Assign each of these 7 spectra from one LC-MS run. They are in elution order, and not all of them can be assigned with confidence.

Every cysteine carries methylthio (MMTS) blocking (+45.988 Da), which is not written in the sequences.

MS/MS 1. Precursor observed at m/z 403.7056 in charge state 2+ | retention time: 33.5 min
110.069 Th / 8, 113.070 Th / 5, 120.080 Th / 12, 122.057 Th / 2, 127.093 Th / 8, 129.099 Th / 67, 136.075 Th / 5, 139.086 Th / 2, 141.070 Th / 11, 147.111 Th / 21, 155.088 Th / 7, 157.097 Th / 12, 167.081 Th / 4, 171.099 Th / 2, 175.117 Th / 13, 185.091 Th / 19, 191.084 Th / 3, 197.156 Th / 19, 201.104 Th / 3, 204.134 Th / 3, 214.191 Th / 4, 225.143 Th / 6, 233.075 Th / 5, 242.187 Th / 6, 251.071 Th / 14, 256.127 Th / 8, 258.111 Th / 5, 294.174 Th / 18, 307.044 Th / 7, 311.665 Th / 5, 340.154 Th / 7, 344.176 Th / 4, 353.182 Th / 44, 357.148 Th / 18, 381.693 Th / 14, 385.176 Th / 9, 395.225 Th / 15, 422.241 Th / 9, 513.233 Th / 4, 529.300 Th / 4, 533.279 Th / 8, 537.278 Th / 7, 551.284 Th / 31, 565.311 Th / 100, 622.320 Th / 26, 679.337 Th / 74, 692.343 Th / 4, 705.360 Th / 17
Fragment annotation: {"120.08": "Imm-F", "147.11": "y1", "157.10": "a2", "167.08": "b2-H2O", "185.09": "b2", "256.13": "b3", "258.11": "GAE internal", "311.67": "y5²⁺", "385.18": "b4", "422.24": "y3", "513.23": "b5", "533.28": "y4-H2O", "551.28": "y4", "622.32": "y5", "679.34": "y6"}
ID: (+26)-TGAEQFK
Est. probability: 75%
Alternative assignments: other [25%]
Neutral mass: 805.397 Da

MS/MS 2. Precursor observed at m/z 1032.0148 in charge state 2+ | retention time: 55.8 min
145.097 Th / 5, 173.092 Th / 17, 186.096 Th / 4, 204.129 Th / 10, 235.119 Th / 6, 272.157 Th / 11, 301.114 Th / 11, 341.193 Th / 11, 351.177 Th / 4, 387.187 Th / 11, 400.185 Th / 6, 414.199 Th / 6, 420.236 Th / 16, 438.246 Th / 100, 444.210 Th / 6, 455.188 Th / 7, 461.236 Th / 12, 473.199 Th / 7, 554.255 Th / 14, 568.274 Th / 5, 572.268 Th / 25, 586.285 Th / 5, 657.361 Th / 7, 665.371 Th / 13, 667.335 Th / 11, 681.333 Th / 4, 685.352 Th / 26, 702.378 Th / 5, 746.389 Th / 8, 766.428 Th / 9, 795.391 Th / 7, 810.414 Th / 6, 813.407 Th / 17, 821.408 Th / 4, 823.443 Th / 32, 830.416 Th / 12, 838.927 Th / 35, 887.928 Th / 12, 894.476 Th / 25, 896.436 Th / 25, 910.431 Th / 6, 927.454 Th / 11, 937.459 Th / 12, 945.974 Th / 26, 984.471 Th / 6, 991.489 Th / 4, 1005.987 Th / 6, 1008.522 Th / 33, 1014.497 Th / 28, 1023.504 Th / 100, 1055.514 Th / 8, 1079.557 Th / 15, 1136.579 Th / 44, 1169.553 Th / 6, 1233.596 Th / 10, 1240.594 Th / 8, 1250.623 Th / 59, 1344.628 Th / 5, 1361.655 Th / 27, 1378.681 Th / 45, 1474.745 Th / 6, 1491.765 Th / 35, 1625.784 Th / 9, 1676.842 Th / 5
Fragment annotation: {"145.10": "a2", "173.09": "b2", "235.12": "PH internal", "272.16": "b3", "301.11": "N(deam)GQ internal", "341.19": "y3", "387.19": "b4", "400.19": "VN(deam)GQ internal", "414.20": "N(deam)GQL internal", "420.24": "y4-H2O", "438.25": "y4", "444.21": "b5", "554.26": "b6-H2O", "572.27": "b6", "657.36": "a7", "665.37": "y6", "667.34": "b7-H2O", "681.33": "y14-NH3²⁺", "685.35": "b7", "746.39": "y15²⁺", "766.43": "y7", "795.39": "b8-H2O", "810.41": "y16²⁺", "813.41": "b8", "823.44": "y8", "830.42": "y17-NH3²⁺", "838.93": "y17²⁺", "887.93": "y18-NH3²⁺", "894.48": "y9", "896.44": "y18²⁺", "910.43": "b9-NH3", "927.45": "b9", "937.46": "y19-NH3²⁺", "945.97": "y19²⁺", "984.47": "b10", "991.49": "y10-NH3", "1008.52": "y10", "1023.50": "prec-NH3²⁺", "1055.51": "b11", "1079.56": "y11", "1136.58": "y12", "1169.55": "b12", "1233.60": "y13-NH3", "1240.59": "b13", "1250.62": "y13", "1361.66": "y14-NH3", "1378.68": "y14", "1474.75": "y15-NH3", "1491.77": "y15", "1625.78": "b17", "1676.84": "y17"}
ID: TAVN(deam)GQLQNGANAGTNLPHGK
Est. probability: 99%
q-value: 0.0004 | Neutral mass: 2062.015 Da | Order not fixed by the main ion series: T1-A2, N16-L17, H19-K21

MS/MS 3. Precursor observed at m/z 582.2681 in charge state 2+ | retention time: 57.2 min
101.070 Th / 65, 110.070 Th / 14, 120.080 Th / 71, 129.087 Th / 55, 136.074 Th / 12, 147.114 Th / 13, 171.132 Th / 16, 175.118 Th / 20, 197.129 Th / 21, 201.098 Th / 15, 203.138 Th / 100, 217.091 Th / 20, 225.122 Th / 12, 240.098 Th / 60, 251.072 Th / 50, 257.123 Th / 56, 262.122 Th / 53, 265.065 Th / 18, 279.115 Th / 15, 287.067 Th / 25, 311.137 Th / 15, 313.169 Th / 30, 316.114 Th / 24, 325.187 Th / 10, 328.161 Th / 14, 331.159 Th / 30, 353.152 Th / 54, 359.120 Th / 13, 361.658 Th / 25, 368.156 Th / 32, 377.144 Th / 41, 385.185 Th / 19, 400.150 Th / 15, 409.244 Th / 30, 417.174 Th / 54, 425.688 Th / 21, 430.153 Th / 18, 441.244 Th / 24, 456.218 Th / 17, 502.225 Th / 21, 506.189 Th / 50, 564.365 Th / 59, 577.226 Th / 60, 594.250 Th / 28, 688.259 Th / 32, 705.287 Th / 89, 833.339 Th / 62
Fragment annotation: {"101.07": "Imm-Q", "120.08": "Imm-F", "203.14": "y2", "262.12": "b2", "316.11": "DEA internal", "328.16": "AQQ internal", "359.12": "NDE internal", "377.14": "b3", "385.19": "QQQ internal", "441.24": "y4-H2O", "456.22": "AQQQ internal", "506.19": "b4", "577.23": "b5", "688.26": "b6-NH3", "705.29": "b6", "833.34": "b7"}
ID: FNDEAQQQLA
Est. probability: 99%
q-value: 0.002 | Neutral mass: 1162.522 Da | Order not fixed by the main ion series: F1-N2, L9-A10

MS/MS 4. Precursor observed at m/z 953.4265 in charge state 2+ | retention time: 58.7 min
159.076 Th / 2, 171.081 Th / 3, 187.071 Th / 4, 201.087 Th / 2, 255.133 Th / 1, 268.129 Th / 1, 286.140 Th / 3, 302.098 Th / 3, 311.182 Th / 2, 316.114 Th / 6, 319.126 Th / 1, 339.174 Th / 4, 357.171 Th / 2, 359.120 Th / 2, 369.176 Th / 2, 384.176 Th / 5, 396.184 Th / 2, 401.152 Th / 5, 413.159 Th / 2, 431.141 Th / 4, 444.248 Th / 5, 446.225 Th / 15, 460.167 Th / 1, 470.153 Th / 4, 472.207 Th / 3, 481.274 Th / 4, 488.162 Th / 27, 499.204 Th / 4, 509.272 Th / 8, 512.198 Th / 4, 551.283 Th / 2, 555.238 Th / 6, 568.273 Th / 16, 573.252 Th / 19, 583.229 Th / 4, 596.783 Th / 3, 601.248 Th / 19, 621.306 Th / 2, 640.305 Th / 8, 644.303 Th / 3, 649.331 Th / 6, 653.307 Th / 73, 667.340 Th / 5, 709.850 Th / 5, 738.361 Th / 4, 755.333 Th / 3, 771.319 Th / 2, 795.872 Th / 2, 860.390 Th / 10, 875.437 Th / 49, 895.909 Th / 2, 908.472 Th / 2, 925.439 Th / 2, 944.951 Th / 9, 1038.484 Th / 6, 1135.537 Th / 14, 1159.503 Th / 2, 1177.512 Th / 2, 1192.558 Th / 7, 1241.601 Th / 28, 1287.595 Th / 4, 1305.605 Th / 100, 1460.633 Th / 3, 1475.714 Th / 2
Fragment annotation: {"159.08": "a2", "187.07": "b2", "201.09": "AE internal", "268.13": "P(ox)GP internal", "286.14": "DGL internal", "302.10": "EDG internal", "316.11": "b3", "431.14": "b4", "446.23": "y4", "460.17": "a5", "470.15": "b5-H2O", "488.16": "b5", "551.28": "P(ox)GPP(ox)GL internal", "568.27": "y11²⁺", "573.25": "a6", "596.78": "y12²⁺", "601.25": "b6", "640.31": "y6", "644.30": "y13-H2O²⁺", "653.31": "y13²⁺", "709.85": "y14²⁺", "738.36": "y15²⁺", "755.33": "y7", "771.32": "b8", "795.87": "y16²⁺", "860.39": "y17²⁺", "895.91": "y18²⁺", "925.44": "y9", "1038.48": "y10", "1135.54": "y11", "1192.56": "y12", "1287.60": "y13-H2O", "1305.61": "y13", "1460.63": "b15", "1475.71": "y15"}
ID: DAEDGLP(ox)GPP(ox)GLDGHP(ox)GEK
Est. probability: 75%
Alternative assignments: other [25%]
Neutral mass: 1904.838 Da

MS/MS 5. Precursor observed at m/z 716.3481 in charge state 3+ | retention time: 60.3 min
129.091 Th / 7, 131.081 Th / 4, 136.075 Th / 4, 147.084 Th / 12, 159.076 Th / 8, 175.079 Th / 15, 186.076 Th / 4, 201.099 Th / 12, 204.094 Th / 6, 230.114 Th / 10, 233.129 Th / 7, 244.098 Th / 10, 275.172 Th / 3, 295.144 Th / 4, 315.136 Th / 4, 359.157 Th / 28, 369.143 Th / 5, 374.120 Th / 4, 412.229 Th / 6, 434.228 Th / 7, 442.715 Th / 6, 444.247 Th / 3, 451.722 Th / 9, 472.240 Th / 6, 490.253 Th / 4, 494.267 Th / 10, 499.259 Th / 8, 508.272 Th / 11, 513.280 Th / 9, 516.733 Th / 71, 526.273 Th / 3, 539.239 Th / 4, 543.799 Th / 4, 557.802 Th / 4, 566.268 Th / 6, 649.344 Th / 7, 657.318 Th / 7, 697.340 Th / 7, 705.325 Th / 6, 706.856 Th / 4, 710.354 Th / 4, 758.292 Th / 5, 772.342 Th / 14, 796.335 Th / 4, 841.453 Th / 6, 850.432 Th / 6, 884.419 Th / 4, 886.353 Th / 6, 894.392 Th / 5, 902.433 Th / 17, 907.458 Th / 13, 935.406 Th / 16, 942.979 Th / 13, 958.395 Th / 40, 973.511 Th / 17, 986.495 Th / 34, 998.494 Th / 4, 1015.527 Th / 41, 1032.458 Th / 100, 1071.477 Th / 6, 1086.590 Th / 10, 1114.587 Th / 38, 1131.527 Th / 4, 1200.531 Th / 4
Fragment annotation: {"131.08": "SA-CO internal", "136.08": "Imm-Y", "159.08": "SA internal", "275.17": "y2", "412.23": "y3", "442.72": "b9-H2O²⁺", "451.72": "b9²⁺", "499.26": "b10-H2O²⁺", "516.73": "y8²⁺", "526.27": "y4", "557.80": "b11²⁺", "566.27": "y9²⁺", "657.32": "y5", "758.29": "PYDMNH internal", "772.34": "y6", "850.43": "y14²⁺", "884.42": "b9-H2O", "902.43": "b9", "907.46": "y15²⁺", "935.41": "y7", "942.98": "y16²⁺", "986.50": "y17²⁺", "998.49": "b10-NH3", "1015.53": "b10", "1032.46": "y8", "1086.59": "a11", "1114.59": "b11", "1131.53": "y9"}
ID: SSSANTRPTIVPYDMNHQK isolated at M+1
Est. probability: 99%
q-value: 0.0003 | Neutral mass: 2146.022 Da (M+1 peak) | Order not fixed by the main ion series: T6-T9, Q18-K19

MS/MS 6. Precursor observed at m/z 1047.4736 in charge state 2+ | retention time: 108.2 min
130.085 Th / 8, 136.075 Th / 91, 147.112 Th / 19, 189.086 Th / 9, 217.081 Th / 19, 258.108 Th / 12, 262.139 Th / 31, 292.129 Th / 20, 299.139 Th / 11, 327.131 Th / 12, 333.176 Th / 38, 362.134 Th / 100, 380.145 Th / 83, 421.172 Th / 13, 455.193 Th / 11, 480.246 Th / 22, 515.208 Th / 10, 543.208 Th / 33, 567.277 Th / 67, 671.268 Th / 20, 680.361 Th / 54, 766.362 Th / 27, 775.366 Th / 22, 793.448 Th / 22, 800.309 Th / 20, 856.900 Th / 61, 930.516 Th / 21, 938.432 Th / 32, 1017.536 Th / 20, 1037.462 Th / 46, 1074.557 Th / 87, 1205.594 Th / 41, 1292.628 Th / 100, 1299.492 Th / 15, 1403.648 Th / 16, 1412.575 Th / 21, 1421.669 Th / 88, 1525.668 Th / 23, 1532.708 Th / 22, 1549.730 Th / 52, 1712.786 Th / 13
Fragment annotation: {"130.09": "y1-NH3", "136.08": "Imm-Y", "147.11": "y1", "189.09": "a2", "217.08": "b2", "258.11": "QE internal", "262.14": "y2", "292.13": "YQ internal", "299.14": "YY-CO internal", "327.13": "YY internal", "333.18": "y3", "362.13": "b3-H2O", "380.15": "b3", "421.17": "YQE internal", "455.19": "YYQ internal", "480.25": "y4", "543.21": "b4", "567.28": "y5", "671.27": "b5", "680.36": "y6", "766.36": "y14-H2O²⁺", "775.37": "y14²⁺", "793.45": "y7", "800.31": "b6", "856.90": "y15²⁺", "938.43": "y16²⁺", "1017.54": "y9", "1037.46": "prec-H2O²⁺", "1074.56": "y10", "1205.59": "y11", "1292.63": "y12", "1299.49": "b11", "1412.58": "b12", "1421.67": "y13", "1525.67": "b13", "1532.71": "y14-NH3", "1549.73": "y14", "1712.79": "y15"}
ID: DTYYQESMGSHILSFADK isolated at M+2
Est. probability: 99%
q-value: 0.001 | Neutral mass: 2092.933 Da (M+2 peak) | Order not fixed by the main ion series: D1-T2, S10-H11

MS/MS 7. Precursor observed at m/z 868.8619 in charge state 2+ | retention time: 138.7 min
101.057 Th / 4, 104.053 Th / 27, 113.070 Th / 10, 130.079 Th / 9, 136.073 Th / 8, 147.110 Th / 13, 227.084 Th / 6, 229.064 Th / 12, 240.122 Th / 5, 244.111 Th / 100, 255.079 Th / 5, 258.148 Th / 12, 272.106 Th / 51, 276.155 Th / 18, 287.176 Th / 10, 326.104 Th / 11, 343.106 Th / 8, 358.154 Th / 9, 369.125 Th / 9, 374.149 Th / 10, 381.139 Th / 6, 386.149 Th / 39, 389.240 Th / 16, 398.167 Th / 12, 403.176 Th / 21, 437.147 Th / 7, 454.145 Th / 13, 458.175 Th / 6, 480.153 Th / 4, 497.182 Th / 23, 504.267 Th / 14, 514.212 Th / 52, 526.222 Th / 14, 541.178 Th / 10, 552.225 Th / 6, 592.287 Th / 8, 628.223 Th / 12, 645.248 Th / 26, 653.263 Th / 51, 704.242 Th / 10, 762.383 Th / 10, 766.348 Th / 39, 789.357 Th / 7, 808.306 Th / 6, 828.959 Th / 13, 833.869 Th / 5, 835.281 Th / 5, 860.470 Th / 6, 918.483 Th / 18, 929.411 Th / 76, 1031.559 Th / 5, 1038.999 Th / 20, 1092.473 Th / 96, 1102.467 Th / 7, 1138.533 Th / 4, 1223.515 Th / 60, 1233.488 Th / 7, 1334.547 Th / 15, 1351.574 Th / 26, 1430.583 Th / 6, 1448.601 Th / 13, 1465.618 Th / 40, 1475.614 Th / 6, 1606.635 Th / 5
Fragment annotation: {"104.05": "Imm-M", "113.07": "a1", "244.11": "a2", "255.08": "b2-NH3", "258.15": "y2-H2O", "272.11": "b2", "276.16": "y2", "358.15": "a3", "369.13": "b3-NH3", "374.15": "MNQ internal", "386.15": "b3", "389.24": "y3", "458.18": "MYY internal", "497.18": "b4-NH3", "504.27": "y4", "514.21": "b4", "541.18": "YICD internal", "628.22": "b5-NH3", "645.25": "b5", "653.26": "y5", "766.35": "y6", "808.31": "b6", "929.41": "y7", "1092.47": "y8", "1223.52": "y9", "1334.55": "y10-NH3", "1351.57": "y10", "1448.60": "y11-NH3", "1465.62": "y11"}
ID: (+26)-NMNQMYYICDIEK
Est. probability: 50%
Alternative assignments: other [50%]
Neutral mass: 1735.709 Da

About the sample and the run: Sample from Heligmosomoides polygyrus bakeri. Recorded for this sample: material: excretory-secretory products; time: L4 stage (6 days post infection). Cleavage enzyme: trypsin. For these measurements the instrument was LTQ Orbitrap Elite.